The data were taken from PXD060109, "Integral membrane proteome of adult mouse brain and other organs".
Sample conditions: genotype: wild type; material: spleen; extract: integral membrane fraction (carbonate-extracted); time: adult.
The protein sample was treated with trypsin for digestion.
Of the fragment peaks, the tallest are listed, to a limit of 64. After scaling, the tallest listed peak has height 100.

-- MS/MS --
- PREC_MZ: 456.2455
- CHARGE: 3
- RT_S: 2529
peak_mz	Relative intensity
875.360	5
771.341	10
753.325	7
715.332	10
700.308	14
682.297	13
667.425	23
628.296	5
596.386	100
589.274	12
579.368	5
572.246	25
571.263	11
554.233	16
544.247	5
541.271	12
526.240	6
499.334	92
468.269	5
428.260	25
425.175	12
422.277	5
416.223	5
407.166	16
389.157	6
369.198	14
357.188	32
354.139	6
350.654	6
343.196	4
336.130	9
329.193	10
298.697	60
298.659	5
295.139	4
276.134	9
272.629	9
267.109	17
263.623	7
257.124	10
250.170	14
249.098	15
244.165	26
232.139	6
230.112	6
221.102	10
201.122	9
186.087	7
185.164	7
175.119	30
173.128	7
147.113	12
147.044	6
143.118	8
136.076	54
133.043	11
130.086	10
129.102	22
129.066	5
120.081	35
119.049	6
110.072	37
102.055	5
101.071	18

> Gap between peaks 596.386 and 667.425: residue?
Gap 71.039: alanine (A), residue mass 71.037.

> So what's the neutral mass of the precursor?
With 1.00728 as the proton mass, (m/z − 1.00728) × 3 = 1365.715 Da.

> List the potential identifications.
1. EHSAFQAPPVKR | high

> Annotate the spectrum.
101.071 (imm. Q); 102.055 (a1); 110.072 (imm. H); 120.081 (imm. F); 175.119 (y1); 249.098 (b2-H2O); 250.170 (y4²⁺); 267.109 (b2); 276.134 (int FQ); 298.697 (y5²⁺); 336.130 (b3-H2O); 350.654 (b6²⁺); 354.139 (b3); 407.166 (b4-H2O); 422.277 (int PPVK); 425.175 (b4); 499.334 (y4); 544.247 (a5); 554.233 (b5-H2O); 572.246 (b5); 596.386 (y5); 667.425 (y6); 682.297 (b6-H2O); 700.308 (b6); 753.325 (b7-H2O); 771.341 (b7)
Likely also present: YGIHC[+57.0215]DQAC[+57.0215]SC[+57.0215]VHGR/4 at m/z 455.69, with 232.139 (y2); 369.198 (y3); 468.269 (y4); 628.296 (y5); 715.332 (y6); 875.360 (y7)